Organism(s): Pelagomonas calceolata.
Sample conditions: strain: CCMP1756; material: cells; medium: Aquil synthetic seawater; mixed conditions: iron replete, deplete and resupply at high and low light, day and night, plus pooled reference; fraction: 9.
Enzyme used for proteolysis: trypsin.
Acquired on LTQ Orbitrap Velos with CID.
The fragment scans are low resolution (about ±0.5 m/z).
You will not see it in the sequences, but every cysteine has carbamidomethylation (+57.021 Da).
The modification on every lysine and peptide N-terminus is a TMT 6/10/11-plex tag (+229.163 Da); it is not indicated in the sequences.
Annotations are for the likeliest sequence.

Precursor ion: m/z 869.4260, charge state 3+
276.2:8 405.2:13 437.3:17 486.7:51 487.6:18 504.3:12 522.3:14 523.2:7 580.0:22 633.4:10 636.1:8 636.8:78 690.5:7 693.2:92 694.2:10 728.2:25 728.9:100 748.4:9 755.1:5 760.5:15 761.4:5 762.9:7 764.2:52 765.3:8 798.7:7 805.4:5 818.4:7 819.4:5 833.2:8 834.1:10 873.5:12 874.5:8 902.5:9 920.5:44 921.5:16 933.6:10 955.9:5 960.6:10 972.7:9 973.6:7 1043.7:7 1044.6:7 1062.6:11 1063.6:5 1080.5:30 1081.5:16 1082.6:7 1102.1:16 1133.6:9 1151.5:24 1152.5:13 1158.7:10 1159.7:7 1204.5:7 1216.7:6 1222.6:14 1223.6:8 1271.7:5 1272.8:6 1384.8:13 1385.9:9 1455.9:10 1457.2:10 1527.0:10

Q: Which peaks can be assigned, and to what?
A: 276.2 -> y2 +TR, 405.2 -> y3 +E, 504.3 -> y4 +V, 633.4 -> y5 +E, 748.4 -> y6 +D, 920.5 -> y8 +GD, 1080.5 -> y9 +C, 1151.5 -> y10 +A, 1222.6 -> y11 +A, 760.5 -> b5, 873.5 -> b6 +L, 437.3 -> b6(2+), 972.7 -> b7 +V, 486.7 -> b7(2+), 1158.7 -> b9 +AD, 580.0 -> b9(2+), 1271.7 -> b10 +L, 1384.8 -> b11 +L, 693.2 -> b11(2+), 1455.9 -> b12 +A, 1527.0 -> b13 +A, 764.2 -> b13(2+), 1216.7 -> b21(2+), 902.5 -> y8-H2O, 1062.6 -> y9-H2O, 1133.6 -> y10-H2O, 1204.5 -> y11-H2O, 755.1 -> b13-H2O(2+), 761.4 -> b5 isotope, 874.5 -> b6 isotope, 921.5 -> y8 isotope, 973.6 -> b7 isotope, 1081.5 -> y9 isotope, 1152.5 -> y10 isotope, 1159.7 -> b9 isotope, 1223.6 -> y11 isotope, 1385.9 -> b11 isotope

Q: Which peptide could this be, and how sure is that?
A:
  CVAEALVADLLAACGDDEVETR [confident]

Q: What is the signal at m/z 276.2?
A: The signal at m/z 276.2 corresponds to y2, namely the last 2 residues (TR), charge 1+.

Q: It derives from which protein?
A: Uncharacterized protein (PECAL_6P05300, A0A8J2T072), residues 78 to 99.

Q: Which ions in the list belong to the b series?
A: b5, b6, b7, b9, b10, b11, b12, b13 and b21.